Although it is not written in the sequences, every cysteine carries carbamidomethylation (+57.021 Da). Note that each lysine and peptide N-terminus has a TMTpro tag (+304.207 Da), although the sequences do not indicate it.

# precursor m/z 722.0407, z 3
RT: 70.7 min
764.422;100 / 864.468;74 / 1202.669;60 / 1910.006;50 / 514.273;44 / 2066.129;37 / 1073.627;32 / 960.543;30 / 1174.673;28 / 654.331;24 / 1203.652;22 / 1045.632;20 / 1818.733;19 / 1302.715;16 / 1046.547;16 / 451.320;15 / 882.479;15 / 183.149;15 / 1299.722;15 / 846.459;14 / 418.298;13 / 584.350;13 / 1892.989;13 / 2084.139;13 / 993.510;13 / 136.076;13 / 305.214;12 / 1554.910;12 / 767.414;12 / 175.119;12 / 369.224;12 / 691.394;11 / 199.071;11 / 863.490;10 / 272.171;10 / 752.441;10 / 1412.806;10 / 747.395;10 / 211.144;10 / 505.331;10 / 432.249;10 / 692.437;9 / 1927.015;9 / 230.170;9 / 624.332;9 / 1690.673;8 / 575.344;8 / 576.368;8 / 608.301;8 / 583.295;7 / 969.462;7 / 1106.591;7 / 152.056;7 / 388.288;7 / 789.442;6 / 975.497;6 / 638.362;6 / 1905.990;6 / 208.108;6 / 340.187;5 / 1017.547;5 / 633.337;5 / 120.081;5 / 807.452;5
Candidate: RTSDVPLEPLAS[Phospho]PNQR
How sure: 99%
Formula: C83[13C]7H152N25[15N]2O32P | Precursor error: -0.3 ppm | Intensity explained: 60% | Bond coverage: 9 of 15 | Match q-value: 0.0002
Assignments:
| m/z | ion |
|---|---|
| 175.119 | y1 |
| 514.273 | y4 |
| 764.422 | b4 |
| 863.490 | b5 |
| 432.249 | b5(2+) |
| 960.543 | b6 |
| 1073.627 | b7 |
| 1202.669 | b8 |
| 1299.722 | b9 |
| 1412.806 | b10 |
| 583.295 | y5-H3PO4 |
| 654.331 | y6-H3PO4 |
| 767.414 | y7-H3PO4 |
| 864.468 | y8-H3PO4 |
| 993.510 | y9-H3PO4 |
| 1106.591 | y10-H3PO4 |
| 1203.652 | y11-H3PO4 |
| 1302.715 | y12-H3PO4 |
| 747.395 | b4-NH3 |
| 846.459 | b5-NH3 |
| 882.479 | b14-H3PO4(2+) |
| 1045.632 | a7 |
| 1174.673 | a8 |
| 183.149 | internal PL-CO |
| 211.144 | internal PL |
| 340.187 | internal PLE |
| 305.214 | cleaved tag |

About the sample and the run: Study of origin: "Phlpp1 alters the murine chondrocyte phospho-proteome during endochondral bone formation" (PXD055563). Species of origin: Mus musculus. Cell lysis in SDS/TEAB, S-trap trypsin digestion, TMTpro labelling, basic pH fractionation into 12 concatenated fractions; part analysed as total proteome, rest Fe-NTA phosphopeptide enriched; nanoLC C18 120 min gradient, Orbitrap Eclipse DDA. Experimental condition: material: chondrocytes; extract: phosphopeptide enriched (Fe-NTA); fraction: 03. enzyme=trypsin.